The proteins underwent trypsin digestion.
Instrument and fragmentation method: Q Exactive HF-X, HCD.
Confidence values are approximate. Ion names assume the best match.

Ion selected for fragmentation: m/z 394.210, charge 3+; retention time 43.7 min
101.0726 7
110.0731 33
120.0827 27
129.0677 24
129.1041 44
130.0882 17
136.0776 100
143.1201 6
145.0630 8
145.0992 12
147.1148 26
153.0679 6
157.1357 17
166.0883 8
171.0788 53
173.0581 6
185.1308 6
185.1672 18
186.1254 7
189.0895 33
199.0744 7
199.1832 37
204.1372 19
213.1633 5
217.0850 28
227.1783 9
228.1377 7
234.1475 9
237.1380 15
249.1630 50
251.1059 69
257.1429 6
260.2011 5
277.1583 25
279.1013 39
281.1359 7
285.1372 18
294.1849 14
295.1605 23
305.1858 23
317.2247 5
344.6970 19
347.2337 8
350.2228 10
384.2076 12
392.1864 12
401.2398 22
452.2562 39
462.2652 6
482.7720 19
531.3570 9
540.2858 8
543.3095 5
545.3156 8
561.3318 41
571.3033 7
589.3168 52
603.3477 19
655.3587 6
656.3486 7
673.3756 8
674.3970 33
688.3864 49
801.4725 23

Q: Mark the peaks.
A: imm H = 110.0731 | imm F = 120.0827 | y1-H2O = 129.1041 | y1-NH3 = 130.0882 | imm Y = 136.0776 | y1 = 147.1148 | internal LV-CO = 185.1672 | y2-H2O = 186.1254 | a2 = 189.0895 | b2-H2O = 199.0744 | y2 = 204.1372 | internal LV = 213.1633 | b2 = 217.0850 | internal VH = 237.1380 | internal YL-CO = 249.1630 | internal DY-CO = 251.1059 | internal HF-CO = 257.1429 | internal YL = 277.1583 | internal DY = 279.1013 | internal HF = 285.1372 | y5^2+ = 295.1605 | y3 = 305.1858 | y6^2+ = 344.6970 | internal LVH = 350.2228 | internal VHF = 384.2076 | internal DYL = 392.1864 | y7^2+ = 401.2398 | y4 = 452.2562 | y8^2+ = 482.7720 | y9^2+ = 540.2858 | y5-H2O = 571.3033 | y5 = 589.3168 | y6 = 688.3864 | y7 = 801.4725

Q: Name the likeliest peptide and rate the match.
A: TDYLVHFTGK (0.99)

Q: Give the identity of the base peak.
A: At m/z 136.0776: imm Y, corresponding to the immonium ion of tyrosine.